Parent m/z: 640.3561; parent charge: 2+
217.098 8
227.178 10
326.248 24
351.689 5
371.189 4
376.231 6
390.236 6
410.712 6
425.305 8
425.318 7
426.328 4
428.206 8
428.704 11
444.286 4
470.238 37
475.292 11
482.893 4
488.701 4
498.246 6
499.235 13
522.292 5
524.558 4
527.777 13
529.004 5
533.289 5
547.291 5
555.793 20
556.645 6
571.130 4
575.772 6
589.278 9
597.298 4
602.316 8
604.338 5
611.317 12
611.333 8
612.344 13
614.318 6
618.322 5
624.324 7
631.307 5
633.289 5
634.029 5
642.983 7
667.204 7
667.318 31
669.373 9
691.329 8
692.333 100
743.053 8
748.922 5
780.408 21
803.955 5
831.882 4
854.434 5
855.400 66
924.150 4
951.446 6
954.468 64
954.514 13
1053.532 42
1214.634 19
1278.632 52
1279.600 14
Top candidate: LLVVEDHADIR
How sure: very likely
Mods: none | Elemental formula: C56H94N16O18 | Theoretical neutral mass: 1278.6932 Da | Precursor mass error: +3.5 ppm | Intensity explained: 27% | Bond coverage: 4 of 10
Interpreted peaks: 855.400 y7, 954.468 y8, 1053.532 y9, 326.248 b3, 227.178 b2, 611.333 y5, 428.206 y7^2, 425.318 b4

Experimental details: Protein digestion was performed with trypsin. The data come from timsTOF Pro.